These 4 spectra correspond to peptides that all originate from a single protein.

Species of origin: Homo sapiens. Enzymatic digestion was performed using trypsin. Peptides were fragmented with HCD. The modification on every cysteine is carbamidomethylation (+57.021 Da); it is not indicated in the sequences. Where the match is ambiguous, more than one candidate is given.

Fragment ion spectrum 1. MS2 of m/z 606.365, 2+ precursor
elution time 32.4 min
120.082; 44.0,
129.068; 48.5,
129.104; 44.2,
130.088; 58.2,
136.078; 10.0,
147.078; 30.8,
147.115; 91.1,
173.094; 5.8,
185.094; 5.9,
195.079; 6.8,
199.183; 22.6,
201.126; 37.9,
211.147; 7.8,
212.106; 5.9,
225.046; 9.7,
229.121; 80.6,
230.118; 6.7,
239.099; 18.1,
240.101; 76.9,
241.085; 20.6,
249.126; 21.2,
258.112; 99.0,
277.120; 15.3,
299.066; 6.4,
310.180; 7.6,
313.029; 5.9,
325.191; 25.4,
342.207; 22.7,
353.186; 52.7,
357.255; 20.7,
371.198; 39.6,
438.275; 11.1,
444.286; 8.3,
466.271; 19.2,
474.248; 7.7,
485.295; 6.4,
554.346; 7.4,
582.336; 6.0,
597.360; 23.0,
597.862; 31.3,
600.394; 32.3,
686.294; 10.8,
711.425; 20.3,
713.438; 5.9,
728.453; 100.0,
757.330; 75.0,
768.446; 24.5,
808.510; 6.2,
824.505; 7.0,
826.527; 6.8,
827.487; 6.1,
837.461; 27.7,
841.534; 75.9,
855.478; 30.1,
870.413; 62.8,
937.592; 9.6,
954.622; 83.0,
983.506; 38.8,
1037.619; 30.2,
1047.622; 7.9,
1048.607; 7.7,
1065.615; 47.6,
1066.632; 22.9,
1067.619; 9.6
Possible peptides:
1. EQLIQRLRR - 90%
Peaks accounted for: 240.101 (b2-H2O), 241.085 (b2-NH3), 258.112 (b2), 353.186 (b3-H2O), 371.198 (b3), 466.271 (b4-H2O), 554.346 (int. QRLR), 597.360 (p-H2O++), 597.862 (p-NH3++), 600.394 (y4), 711.425 (y5-NH3), 728.453 (y5), 768.446 (b6), 824.505 (y6-NH3), 841.534 (y6), 937.592 (y7-NH3), 954.622 (y7), 1037.619 (b8)

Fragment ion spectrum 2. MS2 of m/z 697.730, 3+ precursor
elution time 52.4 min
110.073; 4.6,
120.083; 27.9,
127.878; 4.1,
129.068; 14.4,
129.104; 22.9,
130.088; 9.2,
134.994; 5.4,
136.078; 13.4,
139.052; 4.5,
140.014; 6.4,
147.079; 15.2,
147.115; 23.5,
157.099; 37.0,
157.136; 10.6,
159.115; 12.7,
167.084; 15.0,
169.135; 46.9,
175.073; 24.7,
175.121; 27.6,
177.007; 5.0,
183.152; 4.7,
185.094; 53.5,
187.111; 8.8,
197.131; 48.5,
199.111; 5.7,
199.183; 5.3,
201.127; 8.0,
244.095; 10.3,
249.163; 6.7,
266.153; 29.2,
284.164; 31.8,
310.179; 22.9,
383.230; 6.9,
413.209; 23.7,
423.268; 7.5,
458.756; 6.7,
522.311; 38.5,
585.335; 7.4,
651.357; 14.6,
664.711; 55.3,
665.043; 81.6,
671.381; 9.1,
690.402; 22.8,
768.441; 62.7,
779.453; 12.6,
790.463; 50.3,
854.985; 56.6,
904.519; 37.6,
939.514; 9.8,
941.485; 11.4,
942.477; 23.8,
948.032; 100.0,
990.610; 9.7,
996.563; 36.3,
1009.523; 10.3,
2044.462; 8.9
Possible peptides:
1. VPSVESLFRSPIKESLFR - 99%
Peaks accounted for: 120.083 (imm F), 157.099 (int. PS-CO), 159.115 (int. SV-CO), 167.084 (int. PS-H2O), 169.135 (a2), 175.121 (y1), 185.094 (int. PS), 187.111 (int. SV), 197.131 (b2), 201.127 (int. SL), 266.153 (b3-H2O), 284.164 (b3), 383.230 (b4), 413.209 (int. PSVE), 522.311 (y4), 651.357 (y5), 664.711 (y17+++), 665.043 (y17+++ M+1), 690.402 (y11++), 779.453 (y6), 790.463 (y13++), 854.985 (y14++), 904.519 (y15++), 939.514 (y16-NH3++), 948.032 (y16++), 996.563 (y17++)

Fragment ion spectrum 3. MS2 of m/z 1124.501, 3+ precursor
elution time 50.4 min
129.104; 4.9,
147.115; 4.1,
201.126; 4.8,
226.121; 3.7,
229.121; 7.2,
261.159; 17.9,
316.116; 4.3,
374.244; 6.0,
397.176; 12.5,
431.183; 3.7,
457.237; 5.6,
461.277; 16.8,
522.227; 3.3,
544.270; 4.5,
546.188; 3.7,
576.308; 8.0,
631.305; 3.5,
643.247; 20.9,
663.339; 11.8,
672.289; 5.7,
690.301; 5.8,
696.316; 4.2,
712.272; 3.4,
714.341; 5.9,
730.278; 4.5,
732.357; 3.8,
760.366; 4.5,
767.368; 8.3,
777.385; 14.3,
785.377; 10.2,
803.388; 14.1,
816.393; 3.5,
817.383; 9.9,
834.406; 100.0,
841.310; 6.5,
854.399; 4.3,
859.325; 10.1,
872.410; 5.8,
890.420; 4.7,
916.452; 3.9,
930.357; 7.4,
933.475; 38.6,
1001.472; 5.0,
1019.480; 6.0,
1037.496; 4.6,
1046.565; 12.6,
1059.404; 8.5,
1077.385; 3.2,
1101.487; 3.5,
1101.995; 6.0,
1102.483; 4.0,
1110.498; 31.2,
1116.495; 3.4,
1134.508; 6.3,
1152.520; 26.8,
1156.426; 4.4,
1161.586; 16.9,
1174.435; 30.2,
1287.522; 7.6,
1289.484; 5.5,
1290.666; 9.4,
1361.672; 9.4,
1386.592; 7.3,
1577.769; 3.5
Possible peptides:
1. LDLDSSTASFDPPSDMDSEAEDLVGNSDSLNK - 99%
Peaks accounted for: 129.104 (y1-H2O), 147.115 (y1), 201.126 (a2), 229.121 (b2), 261.159 (y2), 316.116 (int. AED), 374.244 (y3), 397.176 (int. DPPS), 431.183 (int. DLDS), 457.237 (b4), 461.277 (y4), 544.270 (b5), 576.308 (y5), 631.305 (b6), 643.247 (int. PPSDMD), 663.339 (y6), 714.341 (b7-H2O), 732.357 (b7), 777.385 (y7), 785.377 (b8-H2O), 803.388 (b8), 816.393 (y8-H2O), 817.383 (y8-NH3), 834.406 (y8), 872.410 (b9-H2O), 890.420 (b9), 916.452 (y9-NH3), 933.475 (y9), 1019.480 (b10-H2O), 1037.496 (b10), 1046.565 (y10), 1101.487 (y21-H2O++), 1101.995 (y21-H2O++ M+1), 1110.498 (y21++), 1134.508 (b11-H2O), 1152.520 (b11), 1161.586 (y11), 1361.672 (y13)

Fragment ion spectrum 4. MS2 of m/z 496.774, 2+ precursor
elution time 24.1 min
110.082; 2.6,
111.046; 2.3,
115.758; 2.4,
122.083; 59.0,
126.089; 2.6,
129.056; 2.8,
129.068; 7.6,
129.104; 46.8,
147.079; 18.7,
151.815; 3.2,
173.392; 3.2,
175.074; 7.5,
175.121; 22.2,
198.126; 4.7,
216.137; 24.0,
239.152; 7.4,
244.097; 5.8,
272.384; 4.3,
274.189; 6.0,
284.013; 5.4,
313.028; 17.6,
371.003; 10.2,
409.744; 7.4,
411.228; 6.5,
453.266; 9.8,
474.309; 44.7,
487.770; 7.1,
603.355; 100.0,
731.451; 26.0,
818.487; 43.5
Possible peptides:
1. SSSKESLVR - 99%
Peaks accounted for: 147.079 (a2), 175.074 (b2), 175.121 (y1), 198.126 (int. SK-H2O), 216.137 (int. SK), 244.097 (b3-H2O), 274.189 (y2), 409.744 (y7++), 453.266 (y8++), 474.309 (y4), 487.770 (p-H2O++), 603.355 (y5), 731.451 (y6), 818.487 (y7)

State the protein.
Golgin subfamily A member 4 (GOLGA4, Q13439).